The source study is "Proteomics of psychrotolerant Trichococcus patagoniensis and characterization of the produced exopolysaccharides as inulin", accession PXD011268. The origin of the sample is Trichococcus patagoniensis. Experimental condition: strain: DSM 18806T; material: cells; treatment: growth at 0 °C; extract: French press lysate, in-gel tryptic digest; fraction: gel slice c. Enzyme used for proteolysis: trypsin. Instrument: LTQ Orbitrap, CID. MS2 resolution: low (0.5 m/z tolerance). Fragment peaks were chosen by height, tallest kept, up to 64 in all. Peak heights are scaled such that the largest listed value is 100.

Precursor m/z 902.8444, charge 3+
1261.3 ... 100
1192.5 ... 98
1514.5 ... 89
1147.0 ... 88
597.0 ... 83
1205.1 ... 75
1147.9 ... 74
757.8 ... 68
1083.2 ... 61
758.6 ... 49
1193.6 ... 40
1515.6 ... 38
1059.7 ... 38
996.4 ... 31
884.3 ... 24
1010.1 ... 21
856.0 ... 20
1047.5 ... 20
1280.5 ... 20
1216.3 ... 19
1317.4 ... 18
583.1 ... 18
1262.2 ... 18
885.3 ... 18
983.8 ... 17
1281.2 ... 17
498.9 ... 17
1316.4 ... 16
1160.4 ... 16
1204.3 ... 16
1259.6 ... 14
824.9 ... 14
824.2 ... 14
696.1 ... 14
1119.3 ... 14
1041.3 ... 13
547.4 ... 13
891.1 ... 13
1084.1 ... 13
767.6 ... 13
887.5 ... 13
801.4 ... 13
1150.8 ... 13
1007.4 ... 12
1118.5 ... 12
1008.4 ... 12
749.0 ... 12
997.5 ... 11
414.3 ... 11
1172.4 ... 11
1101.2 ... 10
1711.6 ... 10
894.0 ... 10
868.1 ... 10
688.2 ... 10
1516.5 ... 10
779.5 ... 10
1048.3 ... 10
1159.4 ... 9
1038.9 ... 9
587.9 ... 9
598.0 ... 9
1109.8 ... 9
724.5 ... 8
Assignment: GKLDGAAQRVPVPTGSLT[+27.9949]ELVTVLEK
ID confidence: 85%
Close rivals: something else (confidence 15%)
Molecular formula: C119H204N32O39
Error: +5.5 ppm
Backbone bonds with an ion: 20 of 25
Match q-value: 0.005
Protein match: Glyceraldehyde-3-phosphate dehydrogenase (C8U37_105161, A0A2T5IN64)
Protein positions: 226-251
Order not fixed by the main ion series: G1-K2, R9-V10, P13-T14, T18-E19, T22-V23
Marked peaks: y6 = 688.2; y7 = 801.4; y10 = 1172.4; y11 = 1259.6; y14 = 1514.5; y14^2+ = 757.8; y16^2+ = 856.0; y18^2+ = 983.8; y19^2+ = 1047.5; y20^2+ = 1083.2; y21^2+ = 1118.5; y22^2+ = 1147.0; y23^2+ = 1205.1; y24^2+ = 1261.3; b4 = 414.3; b10 = 996.4; b10^2+ = 498.9; b11^2+ = 547.4; b12 = 1192.5; b12^2+ = 597.0; b14^2+ = 696.1; b15^2+ = 724.5; b17^2+ = 824.9; b20^2+ = 1010.1; b21^2+ = 1059.7; b23^2+ = 1159.4; b24^2+ = 1216.3; b25^2+ = 1280.5; y12 or y25-18^2+ = 1316.4; b10 iso1 = 997.5; b12 iso1 = 1193.6; y14 iso1 = 1515.6